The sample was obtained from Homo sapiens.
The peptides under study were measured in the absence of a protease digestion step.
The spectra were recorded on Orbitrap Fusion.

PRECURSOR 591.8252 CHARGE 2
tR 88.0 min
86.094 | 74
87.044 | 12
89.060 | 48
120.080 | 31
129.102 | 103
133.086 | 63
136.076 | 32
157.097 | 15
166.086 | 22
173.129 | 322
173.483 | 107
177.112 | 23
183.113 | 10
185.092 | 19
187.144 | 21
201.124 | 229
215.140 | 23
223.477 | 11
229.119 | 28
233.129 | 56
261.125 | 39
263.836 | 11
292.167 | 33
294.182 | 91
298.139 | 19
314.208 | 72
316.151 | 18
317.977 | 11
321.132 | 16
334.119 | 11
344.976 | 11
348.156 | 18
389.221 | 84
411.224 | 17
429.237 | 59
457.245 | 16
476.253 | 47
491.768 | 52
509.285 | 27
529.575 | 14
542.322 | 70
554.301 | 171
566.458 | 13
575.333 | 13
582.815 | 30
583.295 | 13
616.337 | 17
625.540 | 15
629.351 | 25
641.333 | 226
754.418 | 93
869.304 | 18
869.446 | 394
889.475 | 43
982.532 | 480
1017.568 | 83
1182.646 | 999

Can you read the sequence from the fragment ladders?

The precursor has m/z 591.8252 and charge 2+, which gives a neutral mass of 1181.636 Da.

From a start of water plus a proton (19.018), the y ions read from the C-terminal end:
y1 166.086: +147.068 = F
y2 294.182: +128.096 = K
y3 457.245: +163.063 = Y
y4 554.301: +97.056 = P
y5 641.333: +87.032 = S
y6 754.418: +113.085 = L/I
y7 869.446: +115.028 = D
y8 982.532: +113.086 = L/I
Taking the last y ion from MH+ leaves 200.11 = a mass that would fit L/I + S, or T + V

Stepping through the b ions from the N-terminus, beginning from a proton (1.007):
b2 201.124: +200.117 = a mass that would fit L/I + S, or T + V
b3 314.208: +113.084 = L/I
b4 429.237: +115.029 = D
b5 542.322: +113.085 = L/I
b6 629.351: +87.029 = S
b8 889.475: +260.124 = a mass that would fit L/I + M(+15.99), or P + Y
b9 1017.568: +128.093 = K
Whole peptide (MH+, less water) minus the last b ion: 147.06 = F

Together the steps give <gap 200.117>LDLSPYKF, with each open stretch written as its mass. Mass does not tell L from I, so L stands for either.

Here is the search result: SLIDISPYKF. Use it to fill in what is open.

- SL: calculated 200.116, observed 200.117
Peptide mass: 1181.633 Da (calculated).

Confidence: 99%
Peak labels:
- immonium F, 120.080
- immonium Y, 136.076
- internal SP-28, 157.097
- y1, 166.086
- a2, 173.129
- b2-18, 183.113
- internal SP, 185.092
- b2, 201.124
- internal ID, 229.119
- internal PY-28, 233.129
- internal PY, 261.125
- internal YK, 292.167
- y2, 294.182
- internal DIS-18, 298.139
- b3, 314.208
- internal DIS, 316.151
- internal SPY, 348.156
- internal PYK, 389.221
- b4-18, 411.224
- b4, 429.237
- y3, 457.245
- internal SPYK, 476.253
- y8^2, 491.768
- b9^2, 509.285
- b5, 542.322
- y4, 554.301
- precursor-18^2, 582.815
- b6, 629.351
- y5, 641.333
- y6, 754.418
- y7, 869.446
- b8, 889.475
- y8, 982.532
- b9, 1017.568
- precursor, 1182.646